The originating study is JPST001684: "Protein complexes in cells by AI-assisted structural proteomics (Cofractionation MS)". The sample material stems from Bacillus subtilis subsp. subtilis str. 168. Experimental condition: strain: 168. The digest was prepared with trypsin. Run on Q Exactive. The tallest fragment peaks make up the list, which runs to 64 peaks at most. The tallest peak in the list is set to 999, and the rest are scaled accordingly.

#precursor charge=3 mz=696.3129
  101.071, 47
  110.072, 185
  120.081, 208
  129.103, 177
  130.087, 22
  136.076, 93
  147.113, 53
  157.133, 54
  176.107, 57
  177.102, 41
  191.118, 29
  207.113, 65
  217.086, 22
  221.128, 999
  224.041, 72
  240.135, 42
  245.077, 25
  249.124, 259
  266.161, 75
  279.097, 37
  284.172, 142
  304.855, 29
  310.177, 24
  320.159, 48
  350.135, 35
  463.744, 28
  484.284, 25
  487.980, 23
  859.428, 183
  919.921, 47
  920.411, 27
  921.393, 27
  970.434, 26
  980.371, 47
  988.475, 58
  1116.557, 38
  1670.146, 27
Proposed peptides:
1. TFAYDEDEKEPDYTVHK | confident
Elemental formula: C93H131N21O34
Share of listed intensity explained: 80%
Bond coverage: 8 of 16
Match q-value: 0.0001
Neutral mass: 2085.917 Da
Order not shown by the fragments: T1-F2, Y4-E8, P11-Y13, T14-V15
Annotation:
imm H 110.072
imm F 120.081
y1-18 129.103
y1-17 130.087
imm Y 136.076
y1 147.113
a2 221.128
DE internal 245.077
b2 249.124
y2-18 266.161
YD internal 279.097
y2 284.172
b3 320.159
AYD internal 350.135
y4 484.284
y7 859.428
y15^2 919.921
y8 988.475
y9 1116.557